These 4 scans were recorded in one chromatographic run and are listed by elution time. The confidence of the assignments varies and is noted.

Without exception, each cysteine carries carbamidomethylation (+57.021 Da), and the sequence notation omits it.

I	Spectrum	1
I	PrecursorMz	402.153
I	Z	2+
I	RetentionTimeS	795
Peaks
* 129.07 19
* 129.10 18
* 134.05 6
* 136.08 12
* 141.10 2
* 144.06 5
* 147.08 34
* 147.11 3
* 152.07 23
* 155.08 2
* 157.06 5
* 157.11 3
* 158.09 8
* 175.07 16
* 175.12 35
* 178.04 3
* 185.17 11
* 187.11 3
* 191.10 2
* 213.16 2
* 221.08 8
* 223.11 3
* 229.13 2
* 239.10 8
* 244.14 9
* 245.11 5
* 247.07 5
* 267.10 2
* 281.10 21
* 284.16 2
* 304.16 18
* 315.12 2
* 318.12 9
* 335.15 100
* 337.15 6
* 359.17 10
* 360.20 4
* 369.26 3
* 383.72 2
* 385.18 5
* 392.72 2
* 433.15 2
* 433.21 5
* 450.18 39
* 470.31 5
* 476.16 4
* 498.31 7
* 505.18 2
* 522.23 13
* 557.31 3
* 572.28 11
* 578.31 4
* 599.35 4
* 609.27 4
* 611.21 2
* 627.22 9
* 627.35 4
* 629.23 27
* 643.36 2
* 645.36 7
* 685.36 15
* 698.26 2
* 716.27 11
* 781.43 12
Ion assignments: nothing assigned
Sequence: unassigned
Observed mass: 802.291 Da

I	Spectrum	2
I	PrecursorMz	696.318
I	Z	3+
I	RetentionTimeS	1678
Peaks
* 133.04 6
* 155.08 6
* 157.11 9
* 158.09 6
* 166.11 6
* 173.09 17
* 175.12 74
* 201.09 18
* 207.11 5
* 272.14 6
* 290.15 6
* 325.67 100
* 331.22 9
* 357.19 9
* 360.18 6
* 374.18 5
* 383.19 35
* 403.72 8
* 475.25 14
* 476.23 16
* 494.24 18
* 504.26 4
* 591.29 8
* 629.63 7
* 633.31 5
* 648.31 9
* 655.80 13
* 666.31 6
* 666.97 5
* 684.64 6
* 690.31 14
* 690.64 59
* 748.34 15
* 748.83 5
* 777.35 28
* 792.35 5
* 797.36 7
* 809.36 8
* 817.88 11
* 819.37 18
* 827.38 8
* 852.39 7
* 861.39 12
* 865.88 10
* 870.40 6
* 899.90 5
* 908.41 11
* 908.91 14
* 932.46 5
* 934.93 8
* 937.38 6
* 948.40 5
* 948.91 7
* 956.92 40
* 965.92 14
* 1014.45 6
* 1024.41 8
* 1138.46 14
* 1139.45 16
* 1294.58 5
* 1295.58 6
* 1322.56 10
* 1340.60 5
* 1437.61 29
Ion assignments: 175.12 -> y1 +R, 290.15 -> y2 +D, 494.24 -> y4 +GF, 325.67 -> y5++ +R, 383.19 -> y6++ +D, 475.25 -> y8++ +LA, 655.80 -> y11++ +CSN, 748.83 -> y13++ +GE, 792.35 -> y14++ +S, 865.88 -> y15++ +F, 965.92 -> y17++ +AE, 357.19 -> b3 +RAE, 504.26 -> b4 +F, 591.29 -> b5 +S, 648.31 -> b6 +G, 777.35 -> b7 +E, 937.38 -> b8 +C, 1024.41 -> b9 +S, 1138.46 -> b10 +N, 1437.61 -> b13 +LAD, 797.36 -> b14++ +R, 956.92 -> b17++ +GFD, 157.11 -> y1-H2O, 158.09 -> y1-NH3, 272.14 -> y2-H2O, 476.23 -> y4-H2O, 633.31 -> y5-NH3, 748.34 -> y6-NH3, 374.18 -> y6-H2O++, 819.37 -> y7-NH3, 932.46 -> y8-NH3, 948.40 -> b17-NH3++, 690.31 -> p-H2O+++, 690.64 -> p-NH3+++, 173.09 -> AE-CO internal, 201.09 -> AE internal, 133.04 -> imm. C(cam)
Sequence: RAEFSGECSNLADRGFDR - 0.99
Explained intensity: 76% | Protein: Beta-crystallin B1 (CRYBB1, P53674) | Residues: 73-90 | Observed mass: 2085.932 Da

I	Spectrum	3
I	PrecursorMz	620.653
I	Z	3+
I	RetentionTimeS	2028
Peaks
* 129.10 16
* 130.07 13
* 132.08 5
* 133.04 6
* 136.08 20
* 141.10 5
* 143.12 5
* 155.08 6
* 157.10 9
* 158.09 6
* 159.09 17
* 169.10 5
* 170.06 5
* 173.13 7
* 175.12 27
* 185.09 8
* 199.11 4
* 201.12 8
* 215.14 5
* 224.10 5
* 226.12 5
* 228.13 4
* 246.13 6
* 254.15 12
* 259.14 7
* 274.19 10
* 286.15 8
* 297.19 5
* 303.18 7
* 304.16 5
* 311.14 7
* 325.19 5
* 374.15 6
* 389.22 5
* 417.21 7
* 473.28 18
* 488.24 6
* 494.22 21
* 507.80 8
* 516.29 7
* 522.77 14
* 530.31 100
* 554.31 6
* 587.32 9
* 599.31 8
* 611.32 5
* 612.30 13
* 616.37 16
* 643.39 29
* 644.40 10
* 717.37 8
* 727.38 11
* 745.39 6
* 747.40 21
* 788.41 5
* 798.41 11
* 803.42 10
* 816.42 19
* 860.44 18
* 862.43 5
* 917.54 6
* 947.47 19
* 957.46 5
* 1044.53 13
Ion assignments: 175.12 -> y1 +R, 303.18 -> y3 +GA, 473.28 -> y5 +GL, 530.31 -> y6 +G, 643.39 -> y7 +I, 803.42 -> y8 +C, 860.44 -> y9 +G, 947.47 -> y10 +S, 1044.53 -> y11 +P, 522.77 -> y11++, 169.10 -> b2 +AP, 226.12 -> b3 +G, 325.19 -> b4 +V, 587.32 -> b6 +YV, 745.39 -> b8 +GT, 816.42 -> b9 +A, 158.09 -> y1-NH3, 286.15 -> y3-NH3, 727.38 -> b8-H2O, 798.41 -> b9-H2O, 141.10 -> a2, 297.19 -> a4, 129.10 -> GV-CO internal, 155.08 -> PG internal, 157.10 -> GV internal, 185.09 -> PS internal, 228.13 -> IGG internal, 254.15 -> PGV internal, 516.29 -> PGVYV internal, 133.04 -> imm. C(cam), 136.08 -> imm. Y
Sequence: APGVYVGTAPSGCIGGLGAR - 0.99
Explained intensity: 62% | Protein: Phakinin (BFSP2, Q13515) | Residues: 53-72 | Observed mass: 1858.937 Da

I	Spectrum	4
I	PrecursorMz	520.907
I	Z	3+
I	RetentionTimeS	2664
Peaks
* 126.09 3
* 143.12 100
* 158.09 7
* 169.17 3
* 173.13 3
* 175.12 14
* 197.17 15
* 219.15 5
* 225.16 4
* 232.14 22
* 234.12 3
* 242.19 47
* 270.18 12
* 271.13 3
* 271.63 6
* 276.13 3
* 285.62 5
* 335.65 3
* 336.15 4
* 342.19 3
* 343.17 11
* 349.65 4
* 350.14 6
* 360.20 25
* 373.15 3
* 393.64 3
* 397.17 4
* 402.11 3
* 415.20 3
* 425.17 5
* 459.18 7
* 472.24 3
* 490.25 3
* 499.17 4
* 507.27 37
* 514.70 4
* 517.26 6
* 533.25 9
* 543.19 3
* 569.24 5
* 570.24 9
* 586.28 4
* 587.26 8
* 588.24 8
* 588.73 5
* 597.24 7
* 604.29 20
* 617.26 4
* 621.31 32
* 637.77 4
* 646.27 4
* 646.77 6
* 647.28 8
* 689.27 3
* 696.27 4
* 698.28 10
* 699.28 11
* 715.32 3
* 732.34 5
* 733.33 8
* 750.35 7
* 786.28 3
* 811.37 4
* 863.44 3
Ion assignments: nothing assigned
Sequence: none found
Observed mass: 1559.699 Da

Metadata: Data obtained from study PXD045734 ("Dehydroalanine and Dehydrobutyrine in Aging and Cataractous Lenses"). The sample comes from Homo sapiens. Conditions of this sample: material: lens fiber cells; extract: urea-insoluble fraction. Protease: trypsin. Mass spectrometer: Q Exactive. Fragmentation method: HCD.